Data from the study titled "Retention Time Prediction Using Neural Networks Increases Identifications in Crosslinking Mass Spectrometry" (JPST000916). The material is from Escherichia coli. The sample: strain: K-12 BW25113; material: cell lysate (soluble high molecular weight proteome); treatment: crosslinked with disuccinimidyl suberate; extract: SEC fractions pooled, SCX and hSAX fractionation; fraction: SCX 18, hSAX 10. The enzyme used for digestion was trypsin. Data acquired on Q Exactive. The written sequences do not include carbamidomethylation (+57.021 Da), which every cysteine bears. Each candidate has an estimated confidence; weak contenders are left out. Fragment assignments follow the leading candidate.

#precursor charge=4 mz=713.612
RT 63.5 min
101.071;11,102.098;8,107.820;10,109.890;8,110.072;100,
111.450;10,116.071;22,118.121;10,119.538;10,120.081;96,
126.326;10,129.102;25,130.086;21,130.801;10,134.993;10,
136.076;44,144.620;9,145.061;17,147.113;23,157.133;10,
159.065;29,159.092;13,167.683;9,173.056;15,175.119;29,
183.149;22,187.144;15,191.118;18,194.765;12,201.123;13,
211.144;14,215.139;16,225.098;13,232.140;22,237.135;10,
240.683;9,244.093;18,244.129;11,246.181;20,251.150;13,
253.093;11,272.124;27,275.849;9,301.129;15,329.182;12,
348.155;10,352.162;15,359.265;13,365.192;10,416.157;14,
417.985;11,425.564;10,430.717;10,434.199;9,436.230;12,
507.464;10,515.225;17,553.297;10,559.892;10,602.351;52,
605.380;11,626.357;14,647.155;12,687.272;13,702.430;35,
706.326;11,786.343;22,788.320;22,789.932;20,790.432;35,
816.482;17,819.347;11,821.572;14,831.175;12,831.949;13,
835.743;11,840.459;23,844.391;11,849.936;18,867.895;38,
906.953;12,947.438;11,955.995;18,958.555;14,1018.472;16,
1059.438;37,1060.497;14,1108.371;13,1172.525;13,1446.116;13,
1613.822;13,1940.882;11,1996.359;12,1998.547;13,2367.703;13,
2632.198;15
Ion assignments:
147.113 y1
246.181 y2
359.265 y3
602.351 y6
816.482 y8
958.555 y10
789.932 y16^2+
840.459 y17^2+
173.056 b2
272.124 b3
687.272 b6
786.343 b7
1059.438 b10
1172.525 b11
947.438 b18^2+
1018.472 b20^2+
129.102 y1-18
130.086 y1-17
831.949 y17-17^2+
1060.497 b21-17^2+
145.061 a2
244.129 a3
244.093 int(GAD)
365.192 int(NHL)
416.157 int(DYH)
436.230 int(ANHL)
515.225 int(VDYH)
101.071 imm(Q)
110.072 imm(H)
136.076 imm(Y)
790.432 y16^2+ isotope
Potential peptides: {"DGVDYHVSADLTGQANHLAATIGADIVK": 0.90}
Mods: none; Calculated mass: 2850.4148 Da; Cleavages seen: 13 of 27; Protein match: Fructose-bisphosphate aldolase class 1 (fbaB, P0A991); Location: 210-237; Organism: Escherichia coli